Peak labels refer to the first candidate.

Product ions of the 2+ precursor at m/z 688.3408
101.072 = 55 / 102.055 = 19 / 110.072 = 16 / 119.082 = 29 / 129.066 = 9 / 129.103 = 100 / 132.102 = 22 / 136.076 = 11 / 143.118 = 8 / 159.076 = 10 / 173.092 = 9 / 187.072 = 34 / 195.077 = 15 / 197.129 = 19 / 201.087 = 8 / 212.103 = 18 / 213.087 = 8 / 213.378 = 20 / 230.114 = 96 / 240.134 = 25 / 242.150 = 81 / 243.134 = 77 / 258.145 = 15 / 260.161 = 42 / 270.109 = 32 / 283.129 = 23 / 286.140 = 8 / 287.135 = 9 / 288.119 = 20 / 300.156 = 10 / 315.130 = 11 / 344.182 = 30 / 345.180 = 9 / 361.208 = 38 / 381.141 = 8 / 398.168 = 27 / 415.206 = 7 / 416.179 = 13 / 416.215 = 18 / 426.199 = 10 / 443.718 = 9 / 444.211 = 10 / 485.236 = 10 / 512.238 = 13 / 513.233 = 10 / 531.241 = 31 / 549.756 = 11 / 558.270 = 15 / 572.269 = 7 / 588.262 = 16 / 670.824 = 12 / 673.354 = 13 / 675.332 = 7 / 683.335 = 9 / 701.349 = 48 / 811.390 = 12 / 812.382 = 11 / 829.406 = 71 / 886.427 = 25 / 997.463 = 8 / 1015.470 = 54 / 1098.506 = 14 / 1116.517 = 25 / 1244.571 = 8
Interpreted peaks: {"y1 +L": 132.102, "y2 +Q": 260.161, "y3 +T": 361.208, "y6 +QGE": 675.332, "b2 +KE": 258.145, "b3 +S": 345.180, "b4 +A": 416.215, "b5 +D": 531.241, "b6 +G": 588.262, "b7 +L": 701.349, "b8 +Q": 829.406, "b8^2": 415.206, "b9 +G": 886.427, "b9^2": 443.718, "b10 +E": 1015.470, "b11 +T": 1116.517, "b12 +Q": 1244.571, "y2-18": 242.150, "y2-17": 243.134, "y3-17": 344.182, "b2-18": 240.134, "b5-18": 513.233, "b7-18": 683.335, "b8-18": 811.390, "b8-17": 812.382, "b10-18": 997.463, "b11-18": 1098.506, "b11-18^2": 549.756, "a7": 673.354, "int SA": 159.076, "int AD": 187.072, "int TQ-18": 212.103, "int TQ": 230.114, "int ESA-18": 270.109, "int DGL": 286.140, "int ESA": 288.119, "int QGE": 315.130, "int QGET": 416.179, "immonium Q": 101.072, "immonium E": 102.055}
Sequence: KESADGLQGETQL - 99%
PTMs: none
Calculated mass: 1374.6627 Da
Precursor error: +3.2 ppm
Matched intensity: 72%
Protein's organism: Homo sapiens

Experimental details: Organism(s): Homo sapiens. Sample conditions: strain: HAP1; material: cultured cells; extract: HLA class I immunopeptides (W6/32 immunoprecipitation). Protease digestion: not performed. Instrument: Q Exactive HF; fragmentation: HCD.